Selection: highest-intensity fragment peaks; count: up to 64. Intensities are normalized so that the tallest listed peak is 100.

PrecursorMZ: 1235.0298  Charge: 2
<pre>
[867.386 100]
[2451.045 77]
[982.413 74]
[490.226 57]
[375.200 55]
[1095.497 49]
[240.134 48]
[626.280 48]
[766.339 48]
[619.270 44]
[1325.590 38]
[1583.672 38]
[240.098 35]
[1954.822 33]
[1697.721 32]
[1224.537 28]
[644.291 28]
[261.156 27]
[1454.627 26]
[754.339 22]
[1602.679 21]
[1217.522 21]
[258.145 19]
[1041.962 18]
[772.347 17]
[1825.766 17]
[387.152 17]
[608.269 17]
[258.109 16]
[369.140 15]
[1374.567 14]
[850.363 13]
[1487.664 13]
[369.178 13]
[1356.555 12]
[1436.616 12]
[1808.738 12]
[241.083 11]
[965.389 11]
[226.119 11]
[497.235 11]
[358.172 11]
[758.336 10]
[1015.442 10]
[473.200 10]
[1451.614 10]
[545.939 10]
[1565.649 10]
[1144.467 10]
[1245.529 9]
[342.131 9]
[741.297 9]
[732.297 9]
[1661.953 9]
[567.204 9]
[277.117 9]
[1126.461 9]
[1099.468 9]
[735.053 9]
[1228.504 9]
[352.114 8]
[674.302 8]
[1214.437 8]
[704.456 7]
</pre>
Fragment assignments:
| m/z | ion |
|---|---|
| 240.098 | b2-H2O |
| 240.134 | int. EK-H2O |
| 241.083 | b2-NH3 |
| 258.109 | b2 |
| 258.145 | int. EK |
| 261.156 | y2 |
| 277.117 | int. FE |
| 358.172 | y3-NH3 |
| 369.140 | b3-H2O |
| 375.200 | y3 |
| 387.152 | b3 |
| 473.200 | y4-NH3 |
| 490.226 | y4 |
| 497.235 | b4-H2O |
| 619.270 | y5 |
| 626.280 | b5-H2O |
| 644.291 | b5 |
| 754.339 | b6-H2O |
| 766.339 | y6 |
| 772.347 | b6 |
| 850.363 | y7-NH3 |
| 867.386 | y7 |
| 965.389 | y8-NH3 |
| 982.413 | y8 |
| 1015.442 | b8 |
| 1041.962 | y17^2+ |
| 1095.497 | y9 |
| 1126.461 | b9-H2O |
| 1144.467 | b9 |
| 1224.537 | y10 |
| 1228.504 | b10-NH3 |
| 1245.529 | b10 |
| 1325.590 | y11 |
| 1356.555 | b11-H2O |
| 1374.567 | b11 |
| 1436.616 | y12-H2O |
| 1454.627 | y12 |
| 1487.664 | b12 |
| 1565.649 | y13-H2O |
| 1583.672 | y13 |
| 1602.679 | b13 |
| 1697.721 | y14 |
| 1808.738 | y15-NH3 |
| 1825.766 | y15 |
| 1954.822 | y16 |
ID: EQEKEQNEETELDTFEDNNK (prob. 0.99)
Mods: none | Elemental formula: C100H153N27O46 | Monoisotopic mass: 2468.0463 Da | Intensity explained: 82% | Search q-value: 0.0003

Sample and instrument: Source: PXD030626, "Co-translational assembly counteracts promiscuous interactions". The sample was prepared from Saccharomyces cerevisiae. Sample conditions: material: affinity pull-down eluate. Proteins were cut into peptides with trypsin. Acquisition instrument: Orbitrap Fusion Lumos. Charge deconvolution was applied to those fragments whose charge was readable.